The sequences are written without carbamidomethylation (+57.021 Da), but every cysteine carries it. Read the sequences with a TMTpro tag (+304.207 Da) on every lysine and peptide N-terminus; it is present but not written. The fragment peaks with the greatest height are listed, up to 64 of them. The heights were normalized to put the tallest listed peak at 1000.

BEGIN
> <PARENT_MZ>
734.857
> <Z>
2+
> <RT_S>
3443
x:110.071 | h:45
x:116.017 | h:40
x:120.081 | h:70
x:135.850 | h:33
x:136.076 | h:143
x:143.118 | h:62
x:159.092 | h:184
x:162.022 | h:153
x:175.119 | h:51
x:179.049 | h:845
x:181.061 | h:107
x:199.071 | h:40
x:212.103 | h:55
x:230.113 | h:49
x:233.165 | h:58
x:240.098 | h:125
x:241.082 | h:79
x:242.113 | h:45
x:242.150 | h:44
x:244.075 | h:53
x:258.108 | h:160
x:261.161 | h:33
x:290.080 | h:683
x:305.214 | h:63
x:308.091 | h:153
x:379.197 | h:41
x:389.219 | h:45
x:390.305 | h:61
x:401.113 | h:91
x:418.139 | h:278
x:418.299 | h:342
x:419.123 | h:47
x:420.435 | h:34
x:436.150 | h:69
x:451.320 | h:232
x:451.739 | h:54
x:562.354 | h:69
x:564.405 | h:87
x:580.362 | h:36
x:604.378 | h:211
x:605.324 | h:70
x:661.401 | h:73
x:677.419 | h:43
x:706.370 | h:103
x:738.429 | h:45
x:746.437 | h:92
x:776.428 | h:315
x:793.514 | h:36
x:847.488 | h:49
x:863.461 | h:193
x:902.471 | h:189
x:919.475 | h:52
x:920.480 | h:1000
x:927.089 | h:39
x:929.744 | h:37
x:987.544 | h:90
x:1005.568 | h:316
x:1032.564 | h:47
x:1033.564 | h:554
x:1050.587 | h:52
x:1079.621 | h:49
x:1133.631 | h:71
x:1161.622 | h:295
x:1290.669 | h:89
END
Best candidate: LWGDSGIQEC
Est. probability: 0.99
Intensity explained: 71%; Bond coverage: 9 of 9; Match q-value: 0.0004; Protein's organism: Mus musculus; Precursor neutral mass: 1467.699 Da; Residues whose order the peaks leave open: none
Labelled peaks:
* 920.48 = b6
* 179.05 = y1
* 290.08 = y2-H2O
* 1033.56 = b7
* 418.30 = b1
* 1005.57 = a7
* 776.43 = b4
* 1161.62 = b8
* 418.14 = y3-H2O
* 604.38 = b2
* 863.46 = b5
* 902.47 = b6-H2O
* 159.09 = W immonium
* 258.11 = internal QE
* 308.09 = y2
* 240.10 = internal QE-H2O
* 1290.67 = b9
* 661.40 = b3
* 1133.63 = a8
* 436.15 = y3
* 305.21 = tag ion
* 390.31 = a1
* 230.11 = internal QE-CO
* 419.12 = y3-NH3
* 242.15 = internal IQ

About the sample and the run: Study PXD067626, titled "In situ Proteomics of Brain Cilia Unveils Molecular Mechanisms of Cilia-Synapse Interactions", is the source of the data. Origin (species): Mus musculus. Recorded for this sample: extract: streptavidin-enriched biotinylated proteins. The protease here was trypsin. The fragments were produced by HCD.